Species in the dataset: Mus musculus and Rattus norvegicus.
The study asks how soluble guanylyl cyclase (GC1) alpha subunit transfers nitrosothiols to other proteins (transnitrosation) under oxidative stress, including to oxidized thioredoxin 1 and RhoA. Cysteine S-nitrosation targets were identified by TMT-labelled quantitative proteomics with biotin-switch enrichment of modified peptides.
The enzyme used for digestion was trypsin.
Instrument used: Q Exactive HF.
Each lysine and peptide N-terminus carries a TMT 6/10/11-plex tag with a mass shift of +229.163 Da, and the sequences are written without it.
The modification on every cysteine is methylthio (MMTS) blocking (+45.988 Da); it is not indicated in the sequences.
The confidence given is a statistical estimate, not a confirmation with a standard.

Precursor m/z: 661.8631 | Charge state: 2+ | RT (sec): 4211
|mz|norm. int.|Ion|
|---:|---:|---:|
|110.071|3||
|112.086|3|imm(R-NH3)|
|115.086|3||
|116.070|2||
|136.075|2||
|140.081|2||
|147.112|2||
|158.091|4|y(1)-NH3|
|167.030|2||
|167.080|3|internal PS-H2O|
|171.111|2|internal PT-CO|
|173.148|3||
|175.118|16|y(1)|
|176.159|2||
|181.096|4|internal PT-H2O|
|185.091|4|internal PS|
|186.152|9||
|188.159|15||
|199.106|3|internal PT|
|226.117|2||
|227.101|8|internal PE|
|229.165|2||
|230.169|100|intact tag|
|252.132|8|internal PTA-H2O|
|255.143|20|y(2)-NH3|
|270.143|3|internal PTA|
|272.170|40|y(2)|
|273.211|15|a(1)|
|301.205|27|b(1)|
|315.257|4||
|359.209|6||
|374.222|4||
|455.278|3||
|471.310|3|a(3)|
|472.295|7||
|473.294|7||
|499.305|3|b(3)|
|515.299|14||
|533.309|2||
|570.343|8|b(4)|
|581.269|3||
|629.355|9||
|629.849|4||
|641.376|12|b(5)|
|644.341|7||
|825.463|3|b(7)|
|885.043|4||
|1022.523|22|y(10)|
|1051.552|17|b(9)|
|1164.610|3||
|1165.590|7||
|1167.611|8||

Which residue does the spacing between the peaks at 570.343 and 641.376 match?
The separation is 71.033, consistent with alanine (A) at residue mass 71.037.

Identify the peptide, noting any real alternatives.
1) APTAAPSPEPR - 0.99

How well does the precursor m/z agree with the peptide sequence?
Theory gives m/z 661.8669; the error is then -5.8 ppm.

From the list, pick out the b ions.
b1, b3, b4, b5, b7 and b9.

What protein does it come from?
Scaffold attachment factor B1 (Safb, O88453, Rattus norvegicus), residues 360 to 370 (shared; other genes: 1).

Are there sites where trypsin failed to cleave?
There are none.